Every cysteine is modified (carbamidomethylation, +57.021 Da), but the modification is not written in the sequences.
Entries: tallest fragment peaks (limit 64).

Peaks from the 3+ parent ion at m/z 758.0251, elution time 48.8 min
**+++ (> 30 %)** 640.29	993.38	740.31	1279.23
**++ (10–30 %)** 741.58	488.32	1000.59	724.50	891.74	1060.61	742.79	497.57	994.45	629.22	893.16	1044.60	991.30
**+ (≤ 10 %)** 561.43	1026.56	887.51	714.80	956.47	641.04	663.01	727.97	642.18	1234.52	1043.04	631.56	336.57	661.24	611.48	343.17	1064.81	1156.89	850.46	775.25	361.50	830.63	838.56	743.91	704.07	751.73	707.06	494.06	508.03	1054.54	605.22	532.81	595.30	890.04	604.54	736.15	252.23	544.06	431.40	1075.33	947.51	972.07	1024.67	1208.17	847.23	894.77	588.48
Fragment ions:
  561.43 y4
  993.38 y8
  497.57 y8(2+)
  532.81 y9(2+)
  1279.23 b12
  640.29 b12(2+)
  891.74 b17(2+)
  956.47 b18(2+)
  1026.56 y18-H2O(2+)
  595.30 b6-H2O
  724.50 b14(2+) or y5
  991.30 y17-H2O(2+) or y17-NH3(2+)
  994.45 y8+i
Rank 1: TTAPEIDFGEFAPATYAEWR, probable
Elemental formula: C105H146N24O33; Theoretical neutral mass: 2271.0484 Da; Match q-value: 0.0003; Taxon: Akkermansia muciniphila; Neutral mass: 2271.053 Da; Order not shown by the fragments: T1-F11, P13-Y16, W19-R20

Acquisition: The origin of the sample is Akkermansia muciniphila ATCC BAA-835. The study asks whether Akkermansia muciniphila can grow on human milk and degrade human milk oligosaccharides using its mucin-degrading enzymes. Label-free proteomics compared cells grown in basal medium with purified mucin (15 h) against cells grown with 10% human milk (48 h), with 4 biological replicates each and each gel lane cut into three slices. Conditions of this sample: strain: Muc T (ATCC BAA-835); material: cells; genotype: wild type; medium: basal medium with 0.5% purified mucin; time: 15 h. Cleaved with trypsin. Data were collected with CID fragmentation on LTQ Orbitrap. Fragment tolerance: 0.5 m/z.